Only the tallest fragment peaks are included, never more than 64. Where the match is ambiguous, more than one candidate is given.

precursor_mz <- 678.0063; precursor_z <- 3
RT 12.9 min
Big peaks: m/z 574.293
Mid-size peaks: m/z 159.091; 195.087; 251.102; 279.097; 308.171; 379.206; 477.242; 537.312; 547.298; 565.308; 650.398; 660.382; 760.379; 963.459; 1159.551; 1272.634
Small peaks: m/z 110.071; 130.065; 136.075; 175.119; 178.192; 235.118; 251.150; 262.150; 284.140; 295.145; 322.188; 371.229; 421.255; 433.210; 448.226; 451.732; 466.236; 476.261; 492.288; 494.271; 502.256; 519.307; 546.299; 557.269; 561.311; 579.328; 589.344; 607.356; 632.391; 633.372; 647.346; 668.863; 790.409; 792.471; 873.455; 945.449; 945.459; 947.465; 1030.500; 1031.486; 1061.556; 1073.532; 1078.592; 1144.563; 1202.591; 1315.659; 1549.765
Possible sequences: {"AGPWAPHLEAELWPSQSR": "99%"}
Formula: C93H134N26O26
Calculated monoisotopic mass: 2030.9963 Da
Matched intensity: 38%
Bond coverage: 10 of 17
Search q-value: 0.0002
Neutral mass: 2030.997 Da
Order not shown by the fragments: A1-A5, P6-H7, L8-E9, S15-Q16
Identified fragments: 574.293 y5 | 760.379 y6 | 159.091 W immonium | 1159.551 b11 | 1272.634 b12 | 477.242 y4 | 873.455 y7 | 110.071 H immonium | 1030.500 b10 | 1315.659 y11 | 557.269 y5-NH3 | 1549.765 y13 | 1073.532 y9 | 175.119 y1 | 262.150 y2

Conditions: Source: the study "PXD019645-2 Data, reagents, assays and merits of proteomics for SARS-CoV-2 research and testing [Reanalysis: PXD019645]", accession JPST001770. Digestion enzyme: trypsin. For these measurements the instrument was Orbitrap Fusion Lumos.